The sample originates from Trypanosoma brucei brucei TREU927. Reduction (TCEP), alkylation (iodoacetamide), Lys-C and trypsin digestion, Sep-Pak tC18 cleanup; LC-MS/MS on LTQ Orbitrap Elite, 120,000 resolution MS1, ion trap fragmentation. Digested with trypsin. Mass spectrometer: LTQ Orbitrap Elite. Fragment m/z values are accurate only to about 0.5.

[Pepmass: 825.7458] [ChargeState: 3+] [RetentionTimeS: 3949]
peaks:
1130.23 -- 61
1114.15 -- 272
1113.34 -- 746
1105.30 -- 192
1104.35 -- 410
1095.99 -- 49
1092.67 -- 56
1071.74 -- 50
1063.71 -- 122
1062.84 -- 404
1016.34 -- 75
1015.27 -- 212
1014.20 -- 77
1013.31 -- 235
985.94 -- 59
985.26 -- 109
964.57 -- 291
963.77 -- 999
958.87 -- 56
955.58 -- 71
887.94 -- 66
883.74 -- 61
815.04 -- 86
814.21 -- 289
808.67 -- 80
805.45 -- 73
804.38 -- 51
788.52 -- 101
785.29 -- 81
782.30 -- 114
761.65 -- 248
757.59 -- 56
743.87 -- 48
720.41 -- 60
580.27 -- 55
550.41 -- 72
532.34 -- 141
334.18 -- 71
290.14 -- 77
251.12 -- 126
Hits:
#1 LHTVVPGGYAQFLHDFLSSC[Carbamidomethyl]AR	0.90
Mass error: -0.4 ppm; Explained intensity: 55%; Bonds covered: 8 of 21; Protein match: Uncharacterized protein (Tb11.01.2490, Q383K7); Observed mass: 2474.216 Da; Order not shown by the fragments: P6-L13, D15-L17, S18-R22
Labelled peaks: {"580.27": "y5", "955.58": "y8", "1092.67": "y9", "963.77": "y17++", "1013.31": "y18++", "1062.84": "y19++", "1113.34": "y20++", "788.52": "y21+++", "251.12": "b2", "550.41": "b5", "1104.35": "y20-H2O++", "782.30": "y21-H2O+++", "334.18": "b3-H2O", "532.34": "b5-H2O"}